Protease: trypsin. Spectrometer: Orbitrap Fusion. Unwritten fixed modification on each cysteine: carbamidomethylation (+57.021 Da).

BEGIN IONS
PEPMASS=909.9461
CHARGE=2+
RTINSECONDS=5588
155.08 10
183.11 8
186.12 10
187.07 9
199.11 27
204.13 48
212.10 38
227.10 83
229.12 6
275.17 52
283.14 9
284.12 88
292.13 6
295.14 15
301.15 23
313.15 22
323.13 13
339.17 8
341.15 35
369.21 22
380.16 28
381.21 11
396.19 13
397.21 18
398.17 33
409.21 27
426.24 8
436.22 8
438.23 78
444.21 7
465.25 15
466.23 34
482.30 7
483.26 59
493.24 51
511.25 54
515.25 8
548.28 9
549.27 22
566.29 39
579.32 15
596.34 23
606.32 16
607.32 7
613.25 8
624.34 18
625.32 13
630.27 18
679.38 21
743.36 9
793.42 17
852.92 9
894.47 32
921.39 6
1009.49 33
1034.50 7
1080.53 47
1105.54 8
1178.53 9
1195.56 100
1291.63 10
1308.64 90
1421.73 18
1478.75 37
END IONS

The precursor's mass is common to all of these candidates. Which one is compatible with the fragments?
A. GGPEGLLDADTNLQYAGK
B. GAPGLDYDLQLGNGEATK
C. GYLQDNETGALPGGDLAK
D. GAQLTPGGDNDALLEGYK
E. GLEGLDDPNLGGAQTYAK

A, GGPEGLLDADTNLQYAGK. How many b and y ions does each candidate match? 19 for A, 3 for B, 2 for C, 1 for D and 1 for E.

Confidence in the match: 99%
Ion assignments: {"y2": 204.13, "y3": 275.17, "y4": 438.23, "y5": 566.29, "y6": 679.38, "y7": 793.42, "y8": 894.47, "y9": 1009.49, "y10": 1080.53, "y11": 1195.56, "y12": 1308.64, "y13": 1421.73, "y14": 1478.75, "y16(2+)": 852.92, "b3": 212.10, "b4": 341.15, "b5": 398.17, "b6": 511.25, "b7": 624.34, "y2-H2O": 186.12, "y5-NH3": 549.27, "y11-NH3": 1178.53, "y12-NH3": 1291.63, "b4-H2O": 323.13, "b5-H2O": 380.16, "b6-H2O": 493.24, "b7-H2O": 606.32, "a4": 313.15, "a6": 483.26, "a7": 596.34, "GP internal": 155.08, "EG internal": 187.07, "PE-CO internal": 199.11, "PE internal": 227.10, "LD internal": 229.12, "GPE internal": 284.12, "QY internal": 292.13, "PEGL internal": 397.21, "DTNL internal": 444.21, "PEGLLD internal": 625.32}